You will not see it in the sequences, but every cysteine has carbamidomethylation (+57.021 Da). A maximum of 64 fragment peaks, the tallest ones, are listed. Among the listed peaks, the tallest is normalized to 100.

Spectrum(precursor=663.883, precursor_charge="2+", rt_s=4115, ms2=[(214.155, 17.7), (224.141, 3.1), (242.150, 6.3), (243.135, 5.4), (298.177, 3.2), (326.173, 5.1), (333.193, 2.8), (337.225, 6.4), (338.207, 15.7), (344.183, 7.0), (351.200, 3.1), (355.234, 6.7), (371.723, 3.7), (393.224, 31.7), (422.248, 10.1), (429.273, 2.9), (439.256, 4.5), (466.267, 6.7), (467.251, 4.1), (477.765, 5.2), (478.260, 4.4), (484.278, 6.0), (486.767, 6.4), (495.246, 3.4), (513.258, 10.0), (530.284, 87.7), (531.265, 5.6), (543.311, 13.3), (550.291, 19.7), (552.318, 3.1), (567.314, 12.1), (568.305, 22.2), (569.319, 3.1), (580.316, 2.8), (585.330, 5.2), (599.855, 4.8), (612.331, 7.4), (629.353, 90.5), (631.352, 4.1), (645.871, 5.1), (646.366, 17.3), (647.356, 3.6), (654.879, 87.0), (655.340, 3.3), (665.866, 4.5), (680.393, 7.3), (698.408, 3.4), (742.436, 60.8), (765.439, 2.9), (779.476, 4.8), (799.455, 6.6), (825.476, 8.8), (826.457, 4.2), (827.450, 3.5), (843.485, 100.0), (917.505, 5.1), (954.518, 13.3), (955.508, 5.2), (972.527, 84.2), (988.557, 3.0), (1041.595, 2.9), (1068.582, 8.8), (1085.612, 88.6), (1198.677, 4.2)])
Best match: QILETLVHAFR
Certainty: 99%
Chemical formula: C61H99N17O16; Calculated mass: 1325.7456 Da; Matched intensity: 89%; Cleavages seen: 8 of 10; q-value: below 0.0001
Peak assignments:
a2	214.155
b2-H2O	224.141
b2	242.150
internal LE	243.135
internal LET-H2O	326.173
b3-H2O	337.225
b3-NH3	338.207
internal LET	344.183
b3	355.234
y6^2	371.723
y3	393.224
y7^2	422.248
b4-H2O	466.267
b4-NH3	467.251
y8-H2O^2	477.765
y8-NH3^2	478.260
b4	484.278
y8^2	486.767
y4-NH3	513.258
y4	530.284
y9^2	543.311
b5-H2O	567.314
b5-NH3	568.305
b5	585.330
y10^2	599.855
y5-NH3	612.331
y5	629.353
prec-H2O^2	654.879
b6-H2O	680.393
b6	698.408
y6	742.436
b7-H2O	779.476
y7-H2O	825.476
y7-NH3	826.457
y7	843.485
b8-NH3	917.505
y8-H2O	954.518
y8-NH3	955.508
y8	972.527
b9-NH3	988.557
y9-NH3	1068.582
y9	1085.612

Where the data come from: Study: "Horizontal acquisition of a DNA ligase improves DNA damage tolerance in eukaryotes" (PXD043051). The sample was prepared from Adineta vaga. Experimental condition: material: whole animal soluble protein extract. Protein digestion was performed with trypsin. Measured on timsTOF Pro.